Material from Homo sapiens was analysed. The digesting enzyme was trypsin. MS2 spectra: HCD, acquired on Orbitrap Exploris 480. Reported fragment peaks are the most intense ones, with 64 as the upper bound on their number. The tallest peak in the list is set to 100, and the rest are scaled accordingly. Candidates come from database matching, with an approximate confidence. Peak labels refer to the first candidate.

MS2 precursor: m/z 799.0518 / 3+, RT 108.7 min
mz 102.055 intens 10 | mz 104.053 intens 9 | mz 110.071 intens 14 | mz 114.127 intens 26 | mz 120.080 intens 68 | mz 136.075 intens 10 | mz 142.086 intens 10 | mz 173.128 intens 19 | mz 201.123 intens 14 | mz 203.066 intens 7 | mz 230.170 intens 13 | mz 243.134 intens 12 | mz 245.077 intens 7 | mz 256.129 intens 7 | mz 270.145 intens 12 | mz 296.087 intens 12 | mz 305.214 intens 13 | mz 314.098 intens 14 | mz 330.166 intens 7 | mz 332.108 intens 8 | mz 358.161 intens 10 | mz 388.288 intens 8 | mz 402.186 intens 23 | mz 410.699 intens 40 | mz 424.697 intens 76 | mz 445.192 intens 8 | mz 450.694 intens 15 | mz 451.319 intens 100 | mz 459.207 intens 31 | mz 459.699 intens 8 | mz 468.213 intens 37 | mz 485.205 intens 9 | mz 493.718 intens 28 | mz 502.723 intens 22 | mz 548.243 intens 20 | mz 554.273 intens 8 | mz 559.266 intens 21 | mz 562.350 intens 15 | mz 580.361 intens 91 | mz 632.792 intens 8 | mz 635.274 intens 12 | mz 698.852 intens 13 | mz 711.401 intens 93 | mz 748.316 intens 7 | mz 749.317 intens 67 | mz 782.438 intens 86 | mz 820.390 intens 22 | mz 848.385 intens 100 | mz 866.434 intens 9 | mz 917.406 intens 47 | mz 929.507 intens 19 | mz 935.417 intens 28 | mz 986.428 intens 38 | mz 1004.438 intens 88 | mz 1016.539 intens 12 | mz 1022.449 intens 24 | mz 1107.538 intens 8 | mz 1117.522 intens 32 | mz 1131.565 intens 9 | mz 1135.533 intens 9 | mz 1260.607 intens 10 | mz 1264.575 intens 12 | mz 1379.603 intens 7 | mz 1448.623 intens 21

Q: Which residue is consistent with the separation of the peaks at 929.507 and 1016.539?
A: The gap is 87.032, which matches serine (S), residue mass 87.032.

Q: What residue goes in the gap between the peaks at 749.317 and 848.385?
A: The difference is 99.068, which corresponds to valine (V), residue mass 99.068.

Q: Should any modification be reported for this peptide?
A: Yes, list a TMTpro tag on the N-terminus, phosphorylation on Y1 and a TMTpro tag on K15.

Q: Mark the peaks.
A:
451.319 → y1
580.361 → y2
711.401 → y3
782.438 → y4
929.507 → y5
1016.539 → y6
1131.565 → y7
1260.607 → y8
548.243 → b1
635.274 → b2
749.317 → b3
848.385 → b4
935.417 → b5
1022.449 → b6
1135.533 → b7
1264.575 → b8
1379.603 → b9
562.350 → y2-H2O
917.406 → b5-H2O
1004.438 → b6-H2O
1117.522 → b7-H2O
1448.623 → b10-H2O
820.390 → a4
1107.538 → a7
173.128 → internal-SI-CO
201.123 → internal-SI
203.066 → internal-DS
243.134 → internal-IE
245.077 → internal-ED
314.098 → internal-EDS-H2O
330.166 → internal-SIE
332.108 → internal-EDS
358.161 → internal-IED
445.192 → internal-SIED
102.055 → imm. E
104.053 → imm. M
120.080 → imm. F
136.075 → imm. Y
305.214 → whole tag

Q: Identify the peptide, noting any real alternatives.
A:
- [+304.2071]-Y[+79.9663]SNVSSIEDSFAMEK[+304.2071] (99%)

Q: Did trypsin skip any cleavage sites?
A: Count: 0.

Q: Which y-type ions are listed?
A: y1, y2, y3, y4, y5, y6, y7 and y8.

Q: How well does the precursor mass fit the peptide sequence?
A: The error is +1.0 ppm, given a calculated m/z of 799.0510.

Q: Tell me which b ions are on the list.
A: b1, b2, b3, b4, b5, b6, b7, b8 and b9.